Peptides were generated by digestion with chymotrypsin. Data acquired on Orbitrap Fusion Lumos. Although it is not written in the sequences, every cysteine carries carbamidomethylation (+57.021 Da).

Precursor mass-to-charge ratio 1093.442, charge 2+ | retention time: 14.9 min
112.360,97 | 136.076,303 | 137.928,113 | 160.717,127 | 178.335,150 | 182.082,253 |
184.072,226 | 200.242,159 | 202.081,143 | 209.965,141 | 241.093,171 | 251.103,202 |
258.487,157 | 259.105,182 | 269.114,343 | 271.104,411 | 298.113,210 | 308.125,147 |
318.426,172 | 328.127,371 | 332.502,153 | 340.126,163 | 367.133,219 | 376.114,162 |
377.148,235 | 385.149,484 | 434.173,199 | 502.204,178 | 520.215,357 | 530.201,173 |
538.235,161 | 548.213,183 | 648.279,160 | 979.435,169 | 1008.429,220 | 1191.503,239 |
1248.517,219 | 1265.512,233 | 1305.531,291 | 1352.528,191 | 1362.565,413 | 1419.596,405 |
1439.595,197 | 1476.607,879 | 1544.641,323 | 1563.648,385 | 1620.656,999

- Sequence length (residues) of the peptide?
  The peptide is 27 residues long.

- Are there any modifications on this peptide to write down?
  No, none to report.

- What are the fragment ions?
  y1 (182.082) | y2 (269.114) | y13 (1191.503) | y14 (1248.517) | y15 (1305.531) | y16 (1362.565) | y17 (1419.596) | y18 (1476.607) | y19 (1563.648) | y20 (1620.656) | b3 (202.081) | b4 (259.105) | b17 (1265.512) | y2-H2O (251.103) | b3-H2O (184.072) | b4-H2O (241.093) | b5-H2O (298.113) | b6-H2O (385.149) | b7-H2O (548.213) | GSY internal (308.125) | immonium Y (136.076)

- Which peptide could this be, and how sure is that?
  GSGGGSYGSGGGGGGGRGSYGSGGSSY
Estimated probability: 0.99

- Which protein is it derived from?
  Keratin, type II cytoskeletal 1 (KRT1, P04264), residues 533 to 559.

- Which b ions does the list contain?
  b3, b4 and b17.

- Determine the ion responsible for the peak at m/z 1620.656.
  m/z 1620.656 is due to y20, that is, the last 20 residues (GSGGGGGGGRGSYGSGGSSY), charge 1+.